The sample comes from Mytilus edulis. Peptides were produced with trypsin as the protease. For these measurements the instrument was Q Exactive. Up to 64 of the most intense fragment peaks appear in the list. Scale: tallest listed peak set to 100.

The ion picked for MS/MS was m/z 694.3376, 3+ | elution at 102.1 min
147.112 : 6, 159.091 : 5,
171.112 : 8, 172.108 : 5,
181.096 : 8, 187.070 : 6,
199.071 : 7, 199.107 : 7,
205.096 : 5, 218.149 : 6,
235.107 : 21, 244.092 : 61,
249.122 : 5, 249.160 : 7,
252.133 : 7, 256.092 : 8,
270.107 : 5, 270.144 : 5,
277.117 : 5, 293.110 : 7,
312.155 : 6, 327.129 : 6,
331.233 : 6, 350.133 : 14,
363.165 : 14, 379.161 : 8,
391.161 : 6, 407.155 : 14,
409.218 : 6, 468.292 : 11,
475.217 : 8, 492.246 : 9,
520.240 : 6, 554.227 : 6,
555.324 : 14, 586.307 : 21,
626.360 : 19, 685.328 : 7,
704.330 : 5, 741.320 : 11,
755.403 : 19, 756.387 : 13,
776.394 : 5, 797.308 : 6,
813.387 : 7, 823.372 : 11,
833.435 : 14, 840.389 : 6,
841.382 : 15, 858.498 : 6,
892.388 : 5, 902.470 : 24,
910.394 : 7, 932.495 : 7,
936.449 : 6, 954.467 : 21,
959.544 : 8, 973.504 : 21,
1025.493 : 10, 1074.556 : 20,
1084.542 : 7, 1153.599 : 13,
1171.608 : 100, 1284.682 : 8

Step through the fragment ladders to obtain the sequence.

A neutral mass of 2079.991 Da follows from the precursor at m/z 694.3376 with charge 3+.

y ions, from the C-terminus, starting at water plus a proton (19.018):
y1 147.112: +128.094 = K
y2 218.149: +71.037 = A
y3 331.233: +113.084 = L/I
y4 468.292: +137.059 = H
y5 555.324: +87.032 = S
y6 626.360: +71.036 = A
y7 755.403: +129.043 = E
y8 902.470: +147.067 = F
y9 973.504: +71.034 = A
y10 1074.556: +101.052 = T
y11 1171.608: +97.052 = P
y12 1284.682: +113.074 = L/I
Gap between the last y ion and the whole peptide (MH+): 796.32 = residues not identified by this step

Reading from the N-terminal end, the b series starts at a proton (1.007):
b(n) 244.092: +243.085 = a gap consistent with D + Q, or E + N, or G + W
b(n) 391.161: +147.069 = F
b(n) 797.308: +406.147 = residues not identified by this step
b(n) 910.394: +113.086 = L/I

From these steps alone: [gap 243.085]F[gap 406.147]LPTAFEASHLAK. Read L as L or I.

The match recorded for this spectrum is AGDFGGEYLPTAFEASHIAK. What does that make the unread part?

- AGD: calculated 243.086, observed 243.085
- GGEY: calculated 406.149, observed 406.147
The peptide's calculated mass is 2079.990 Da.

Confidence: 0.99
Marked peaks: 147.112 y1 | 171.112 PT-CO internal | 181.096 PT-H2O internal | 187.070 GE internal | 199.107 PT internal | 205.096 FG internal | 218.149 y2 | 244.092 b3 | 249.122 FE-CO internal | 252.133 PTA-H2O internal | 270.144 PTA internal | 277.117 FE internal | 293.110 EY internal | 331.233 y3 | 350.133 GEY internal | 363.165 a4 | 391.161 b4 | 407.155 GGEY internal | 409.218 ASHI internal | 468.292 y4 | 555.324 y5 | 586.307 y11²⁺ | 626.360 y6 | 755.403 y7 | 797.308 b8 | 892.388 b9-H2O | 902.470 y8 | 910.394 b9 | 973.504 y9 | 1074.556 y10 | 1153.599 y11-H2O | 1171.608 y11 | 1284.682 y12